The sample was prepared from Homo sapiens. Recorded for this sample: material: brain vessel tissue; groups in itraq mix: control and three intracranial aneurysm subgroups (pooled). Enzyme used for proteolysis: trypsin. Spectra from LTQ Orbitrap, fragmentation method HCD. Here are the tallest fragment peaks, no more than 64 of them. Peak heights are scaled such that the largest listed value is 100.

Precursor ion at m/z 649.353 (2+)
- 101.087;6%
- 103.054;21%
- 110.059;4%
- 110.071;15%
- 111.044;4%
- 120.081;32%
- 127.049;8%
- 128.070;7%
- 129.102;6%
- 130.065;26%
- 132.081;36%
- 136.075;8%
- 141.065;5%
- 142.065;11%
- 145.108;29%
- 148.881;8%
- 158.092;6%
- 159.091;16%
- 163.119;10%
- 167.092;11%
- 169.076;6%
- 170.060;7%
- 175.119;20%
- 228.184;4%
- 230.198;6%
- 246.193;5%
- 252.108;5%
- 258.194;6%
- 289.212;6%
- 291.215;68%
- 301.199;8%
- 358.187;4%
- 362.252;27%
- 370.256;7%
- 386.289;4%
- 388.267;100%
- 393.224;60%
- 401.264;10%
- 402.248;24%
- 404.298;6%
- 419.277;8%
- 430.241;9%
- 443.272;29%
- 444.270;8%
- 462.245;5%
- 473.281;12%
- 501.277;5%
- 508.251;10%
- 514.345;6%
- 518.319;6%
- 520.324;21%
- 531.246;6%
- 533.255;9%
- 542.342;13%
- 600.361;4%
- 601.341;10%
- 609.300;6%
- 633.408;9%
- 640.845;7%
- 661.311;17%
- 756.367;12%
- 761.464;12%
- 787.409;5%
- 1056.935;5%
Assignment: [iTRAQ4plex]-IANVFTN[Deamidated]AFR
Confidence: secure
Mods: an iTRAQ 4-plex tag on the N-terminus and deamidation on N7
Calculated mass: 1296.6948 Da
Backbone bonds with an ion: 7 of 9
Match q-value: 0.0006
Protein match: Myeloperoxidase (MPO, P05164)
Protein's organism: Homo sapiens
Neutral mass: 1296.691 Da
Stretches of unproven order: A2-N3, A8-F9
Assigned peaks:
y1	175.12
y3	393.22
y4	508.25
y5	609.30
y6	756.37
b1	258.19
b3	443.27
b4	542.34
y1-NH3	158.09
a1	230.20
a4	514.35
p-NH3++	640.85
immonium F	120.08
whole tag	145.11